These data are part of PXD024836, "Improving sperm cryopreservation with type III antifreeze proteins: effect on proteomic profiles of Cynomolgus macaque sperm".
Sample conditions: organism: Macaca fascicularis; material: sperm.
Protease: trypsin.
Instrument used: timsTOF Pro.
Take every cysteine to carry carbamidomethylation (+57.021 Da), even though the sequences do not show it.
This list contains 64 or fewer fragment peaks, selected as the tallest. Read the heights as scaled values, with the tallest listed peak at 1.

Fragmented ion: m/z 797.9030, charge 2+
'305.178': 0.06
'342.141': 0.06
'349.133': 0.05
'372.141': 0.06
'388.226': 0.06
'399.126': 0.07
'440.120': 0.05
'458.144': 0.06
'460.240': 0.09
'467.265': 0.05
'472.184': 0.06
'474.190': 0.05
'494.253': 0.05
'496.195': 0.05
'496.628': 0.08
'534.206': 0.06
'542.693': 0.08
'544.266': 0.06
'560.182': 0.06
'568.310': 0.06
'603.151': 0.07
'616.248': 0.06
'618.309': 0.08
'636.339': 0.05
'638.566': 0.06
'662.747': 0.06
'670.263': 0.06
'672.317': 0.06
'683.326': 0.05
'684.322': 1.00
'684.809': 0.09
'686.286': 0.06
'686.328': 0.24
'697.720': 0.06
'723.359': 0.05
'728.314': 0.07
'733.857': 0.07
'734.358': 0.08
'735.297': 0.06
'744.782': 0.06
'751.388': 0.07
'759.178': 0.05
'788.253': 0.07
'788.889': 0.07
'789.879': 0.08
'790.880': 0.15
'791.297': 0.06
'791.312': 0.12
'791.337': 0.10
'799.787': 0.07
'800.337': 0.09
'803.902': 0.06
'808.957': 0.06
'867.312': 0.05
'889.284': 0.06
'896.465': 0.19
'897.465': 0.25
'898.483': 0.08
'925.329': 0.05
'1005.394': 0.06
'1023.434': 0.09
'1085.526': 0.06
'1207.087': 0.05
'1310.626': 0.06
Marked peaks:
m/z 684.322: y13^2
m/z 686.328: y6
m/z 896.465: y8
m/z 460.240: y4
m/z 734.358: y14^2 iso1
m/z 733.857: y14^2
m/z 788.889: prec-18^2
m/z 472.184: internal PGEGM
m/z 568.310: b6
m/z 494.253: b5-17
Best hit: KVPGEGMPLPEDPTK
Match probability: 0.90
Mods: none; Calculated mass: 1593.8072 Da; Precursor mass error: -9.9 ppm; Bond coverage: 6 of 14; Measured neutral mass: 1593.791 Da; Order not shown by the fragments: P3-G6, P8-L9, P10-E11, D12-K15